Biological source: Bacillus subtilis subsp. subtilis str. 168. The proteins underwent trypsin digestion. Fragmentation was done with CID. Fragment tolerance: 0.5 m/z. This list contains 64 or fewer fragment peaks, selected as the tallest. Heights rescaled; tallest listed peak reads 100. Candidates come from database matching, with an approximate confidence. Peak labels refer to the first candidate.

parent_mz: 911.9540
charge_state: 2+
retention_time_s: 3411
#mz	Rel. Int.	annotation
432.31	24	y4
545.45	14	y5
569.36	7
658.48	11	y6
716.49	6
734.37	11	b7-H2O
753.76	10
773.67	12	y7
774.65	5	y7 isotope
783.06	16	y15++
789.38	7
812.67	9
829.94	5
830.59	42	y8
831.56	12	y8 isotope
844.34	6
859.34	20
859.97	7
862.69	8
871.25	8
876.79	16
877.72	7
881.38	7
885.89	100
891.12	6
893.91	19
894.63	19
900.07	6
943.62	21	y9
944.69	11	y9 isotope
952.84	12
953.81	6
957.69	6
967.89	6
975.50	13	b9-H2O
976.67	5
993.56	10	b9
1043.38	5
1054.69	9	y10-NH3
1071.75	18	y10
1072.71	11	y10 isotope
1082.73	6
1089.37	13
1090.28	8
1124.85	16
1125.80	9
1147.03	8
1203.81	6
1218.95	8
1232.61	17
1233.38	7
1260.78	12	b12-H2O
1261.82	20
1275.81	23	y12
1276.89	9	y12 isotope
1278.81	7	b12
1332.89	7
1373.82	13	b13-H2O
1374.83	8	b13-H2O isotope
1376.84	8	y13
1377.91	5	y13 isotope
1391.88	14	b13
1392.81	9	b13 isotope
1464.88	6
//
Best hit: EETSTGFQLGDLIGDKL
Probability correct: 0.99
PTMs: none
Calculated mass: 1821.8996 Da
Error: -3.4 ppm
Taxon: Bacillus subtilis
Specificity: one end was not made by the enzyme